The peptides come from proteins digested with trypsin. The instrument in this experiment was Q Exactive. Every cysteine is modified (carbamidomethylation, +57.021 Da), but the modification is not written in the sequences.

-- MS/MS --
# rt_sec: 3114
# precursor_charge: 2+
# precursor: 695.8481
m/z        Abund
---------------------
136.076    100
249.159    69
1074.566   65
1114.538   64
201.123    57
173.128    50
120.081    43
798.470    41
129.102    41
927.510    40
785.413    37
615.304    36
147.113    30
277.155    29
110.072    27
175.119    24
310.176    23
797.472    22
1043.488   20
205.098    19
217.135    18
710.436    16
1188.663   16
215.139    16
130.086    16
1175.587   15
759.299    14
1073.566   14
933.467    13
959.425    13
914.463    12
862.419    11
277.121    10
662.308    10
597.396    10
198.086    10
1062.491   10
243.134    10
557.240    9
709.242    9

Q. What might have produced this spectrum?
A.
  IYAEEGITGFYK [0.99]

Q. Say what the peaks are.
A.
ion	m/z
Imm-Y	136.076
a2	249.159
y10	1114.538
Imm-F	120.081
y1-H2O	129.102
y7	785.413
y5	615.304
y1	147.113
b2	277.155
y2	310.176
y9	1043.488
internal GF	205.098
internal IT	215.139
y1-NH3	130.086
y8	914.463

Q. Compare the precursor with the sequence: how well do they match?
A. We calculate m/z 695.8481, so the error is 0.0 ppm.

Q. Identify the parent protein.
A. Phosphate carrier protein, mitochondrial (PiC, A0A7M7R8K0), residues 200 to 211.